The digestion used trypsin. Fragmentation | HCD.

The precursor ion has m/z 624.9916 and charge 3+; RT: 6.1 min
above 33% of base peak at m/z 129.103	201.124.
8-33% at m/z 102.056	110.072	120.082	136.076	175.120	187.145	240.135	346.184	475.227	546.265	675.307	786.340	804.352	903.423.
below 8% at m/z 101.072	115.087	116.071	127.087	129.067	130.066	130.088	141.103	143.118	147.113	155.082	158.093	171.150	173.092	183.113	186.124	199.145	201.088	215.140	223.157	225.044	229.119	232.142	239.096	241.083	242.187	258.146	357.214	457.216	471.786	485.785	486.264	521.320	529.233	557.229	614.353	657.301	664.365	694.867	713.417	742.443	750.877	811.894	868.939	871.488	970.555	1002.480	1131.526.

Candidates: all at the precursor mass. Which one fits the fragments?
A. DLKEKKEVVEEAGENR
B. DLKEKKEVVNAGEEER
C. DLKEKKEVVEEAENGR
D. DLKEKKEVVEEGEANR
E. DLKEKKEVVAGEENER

Candidate C: DLKEKKEVVEEAENGR.

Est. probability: 99%
Assignments: 201.124 (a2) | 804.352 (y7) | 546.265 (y5) | 675.307 (y6) | 903.423 (y8) | 240.135 (int KE-18) | 175.120 (y1) | 102.056 (imm. E) | 475.227 (y4) | 346.184 (y3) | 786.340 (y7-18) | 229.119 (b2) | 485.785 (b8(2+)) | 1002.480 (y9) | 1131.526 (y10) | 158.093 (y1-17) | 486.264 (b4) | 742.443 (b6) | 173.092 (int EA-28) | 171.150 (int VV-28) | 232.142 (y2) | 657.301 (y6-18) | 614.353 (b5) | 529.233 (y5-17) | 199.145 (int VV) | 258.146 (int KE) | 664.365 (b11(2+)) | 970.555 (b8) | 871.488 (b7) | 357.214 (b3) | 457.216 (y4-18) | 242.187 (int LK) | 201.088 (int EA)